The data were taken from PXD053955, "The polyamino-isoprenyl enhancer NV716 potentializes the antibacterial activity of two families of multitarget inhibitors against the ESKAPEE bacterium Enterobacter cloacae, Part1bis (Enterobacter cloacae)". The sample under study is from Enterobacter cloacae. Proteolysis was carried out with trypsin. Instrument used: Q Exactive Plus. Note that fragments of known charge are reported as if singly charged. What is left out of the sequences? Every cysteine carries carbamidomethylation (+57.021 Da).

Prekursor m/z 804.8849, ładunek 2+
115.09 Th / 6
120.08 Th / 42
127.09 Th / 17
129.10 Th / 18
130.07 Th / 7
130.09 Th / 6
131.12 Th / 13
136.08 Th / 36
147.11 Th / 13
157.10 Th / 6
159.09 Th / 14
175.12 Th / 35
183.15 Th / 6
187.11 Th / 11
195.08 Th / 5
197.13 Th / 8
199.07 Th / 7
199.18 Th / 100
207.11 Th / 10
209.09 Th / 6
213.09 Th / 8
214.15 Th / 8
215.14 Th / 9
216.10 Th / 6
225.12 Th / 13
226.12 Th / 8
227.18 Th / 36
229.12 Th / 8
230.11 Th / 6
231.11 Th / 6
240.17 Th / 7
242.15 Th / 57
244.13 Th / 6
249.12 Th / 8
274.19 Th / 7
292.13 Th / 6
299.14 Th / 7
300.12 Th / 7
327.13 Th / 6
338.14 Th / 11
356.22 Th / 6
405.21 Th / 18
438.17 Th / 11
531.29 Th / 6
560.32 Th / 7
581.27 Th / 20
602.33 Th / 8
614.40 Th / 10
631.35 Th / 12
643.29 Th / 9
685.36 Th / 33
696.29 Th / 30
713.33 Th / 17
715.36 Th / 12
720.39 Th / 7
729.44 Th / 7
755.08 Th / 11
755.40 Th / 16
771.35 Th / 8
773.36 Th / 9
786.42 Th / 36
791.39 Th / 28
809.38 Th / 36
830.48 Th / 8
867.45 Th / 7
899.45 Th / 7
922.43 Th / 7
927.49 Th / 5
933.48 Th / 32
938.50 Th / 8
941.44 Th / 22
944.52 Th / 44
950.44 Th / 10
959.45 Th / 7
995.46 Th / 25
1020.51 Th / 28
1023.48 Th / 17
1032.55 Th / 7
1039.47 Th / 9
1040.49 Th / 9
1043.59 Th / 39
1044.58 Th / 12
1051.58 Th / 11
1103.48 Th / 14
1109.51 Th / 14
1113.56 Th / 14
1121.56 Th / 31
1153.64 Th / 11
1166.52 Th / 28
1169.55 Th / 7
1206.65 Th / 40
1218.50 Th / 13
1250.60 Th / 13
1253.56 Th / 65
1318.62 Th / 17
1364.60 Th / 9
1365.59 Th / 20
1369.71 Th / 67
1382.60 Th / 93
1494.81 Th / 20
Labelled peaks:
581.27,y4
696.29,y5 +D
809.38,y6 +L
995.46,y7 +W
1109.51,y8 +N
1166.52,y9 +G
1253.56,y10 +S
1382.60,y11 +E
227.18,b2 +LI
356.22,b3 +E
292.13,y2-H2O
1364.60,y11-H2O
1365.59,y11-NH3
199.18,a2
136.08,imm Y
159.09,imm W
Hits:
1) LIESGNWLDRDQY: 0.99
Molecular formula: C71H105N19O24
Monoisotopic mass: 1607.7580 Da
Precursor mass error: -1.7 ppm
Backbone bonds with an ion: 8 of 12
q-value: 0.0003
From protein: Gamma-glutamylcyclotransferase family protein (HWQ14_02410, A0A7H8U9R2)
Species: Enterobacter cloacae